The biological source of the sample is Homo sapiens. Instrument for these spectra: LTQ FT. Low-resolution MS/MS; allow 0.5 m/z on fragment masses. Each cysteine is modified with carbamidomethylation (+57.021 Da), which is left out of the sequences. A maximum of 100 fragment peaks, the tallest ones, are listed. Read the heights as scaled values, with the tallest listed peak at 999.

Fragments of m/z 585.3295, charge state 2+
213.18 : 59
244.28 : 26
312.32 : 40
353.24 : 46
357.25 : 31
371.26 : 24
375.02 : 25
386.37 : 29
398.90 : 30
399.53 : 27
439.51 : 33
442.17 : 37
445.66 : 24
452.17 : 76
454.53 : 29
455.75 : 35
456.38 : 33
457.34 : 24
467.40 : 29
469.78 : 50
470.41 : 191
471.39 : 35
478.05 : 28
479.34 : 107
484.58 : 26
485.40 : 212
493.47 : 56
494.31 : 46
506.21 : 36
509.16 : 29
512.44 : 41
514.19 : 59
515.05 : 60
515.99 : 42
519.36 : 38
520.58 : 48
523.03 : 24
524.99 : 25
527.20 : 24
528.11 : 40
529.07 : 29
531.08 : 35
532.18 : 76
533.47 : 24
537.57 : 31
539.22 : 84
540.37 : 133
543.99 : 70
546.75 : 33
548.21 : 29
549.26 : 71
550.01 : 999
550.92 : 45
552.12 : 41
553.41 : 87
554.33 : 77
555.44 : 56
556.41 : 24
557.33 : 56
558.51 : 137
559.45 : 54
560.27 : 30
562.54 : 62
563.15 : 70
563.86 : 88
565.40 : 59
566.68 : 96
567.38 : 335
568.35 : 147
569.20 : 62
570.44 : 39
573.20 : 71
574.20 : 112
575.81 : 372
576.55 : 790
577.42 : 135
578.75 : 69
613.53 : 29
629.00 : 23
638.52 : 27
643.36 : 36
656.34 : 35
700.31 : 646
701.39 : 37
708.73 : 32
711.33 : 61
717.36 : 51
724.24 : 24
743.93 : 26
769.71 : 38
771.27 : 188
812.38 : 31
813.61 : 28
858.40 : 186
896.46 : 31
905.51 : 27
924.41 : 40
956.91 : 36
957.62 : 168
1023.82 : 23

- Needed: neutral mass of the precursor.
  Using (m/z − 1.00728) × 2, the mass is 1168.644 Da.

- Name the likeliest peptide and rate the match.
  SRP(+15.99)LLQFHR
Probability: 0.85
Lower-ranked matches: another sequence or form 0.15

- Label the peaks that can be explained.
  357.25	b(3)
452.17	b(4)-H2O
470.41	b(4)
471.39	b(4)+i
576.55	precursor-H2O²⁺
700.31	y(5)
701.39	y(5)+i
711.33	b(6)
858.40	b(7)

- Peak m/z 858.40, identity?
  The peak at m/z 858.40 is the ion b(7), which here means the first 7 residues (SRPLLQF), charge 1+.